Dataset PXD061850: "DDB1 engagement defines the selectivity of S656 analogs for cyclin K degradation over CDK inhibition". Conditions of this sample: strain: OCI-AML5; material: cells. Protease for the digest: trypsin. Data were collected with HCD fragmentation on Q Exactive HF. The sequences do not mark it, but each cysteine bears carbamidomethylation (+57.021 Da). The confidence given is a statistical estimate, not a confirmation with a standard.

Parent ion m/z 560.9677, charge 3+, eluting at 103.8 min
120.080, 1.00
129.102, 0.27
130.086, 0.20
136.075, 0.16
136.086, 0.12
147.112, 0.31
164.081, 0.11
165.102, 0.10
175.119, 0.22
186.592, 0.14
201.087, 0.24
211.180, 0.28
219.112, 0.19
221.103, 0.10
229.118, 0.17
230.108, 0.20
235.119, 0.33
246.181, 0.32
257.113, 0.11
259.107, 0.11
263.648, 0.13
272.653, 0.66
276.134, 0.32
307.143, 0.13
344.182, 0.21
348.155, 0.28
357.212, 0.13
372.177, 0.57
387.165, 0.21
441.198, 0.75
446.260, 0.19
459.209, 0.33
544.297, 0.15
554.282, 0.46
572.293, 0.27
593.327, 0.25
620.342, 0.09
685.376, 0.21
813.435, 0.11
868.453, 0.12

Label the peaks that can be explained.
Imm-F = 120.080, b4-H2O = 441.198, b3 = 372.177, b5-H2O = 554.282, b2 = 235.119, b4 = 459.209, y2 = 246.181, internal QF = 276.134, y1 = 147.112, internal FAE = 348.155, y1-H2O = 129.102, b5 = 572.293, y5 = 593.327, internal AE = 201.087, b6 = 685.376, a3 = 344.182, y1-NH3 = 130.086, b4++ = 230.108, internal FA = 219.112, y4 = 446.260, internal EV = 229.118, a5 = 544.297, b3++ = 186.592, y3-H2O = 357.212, y7 = 868.453, a1 = 136.086, b7 = 813.435, b1 = 164.081, b4-H2O++ = 221.103

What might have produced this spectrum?
#1 [Delta:H(2)C(2)]-HAHSILQFQFAEVK (fairly confident)

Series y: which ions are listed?
y1, y2, y4, y5 and y7.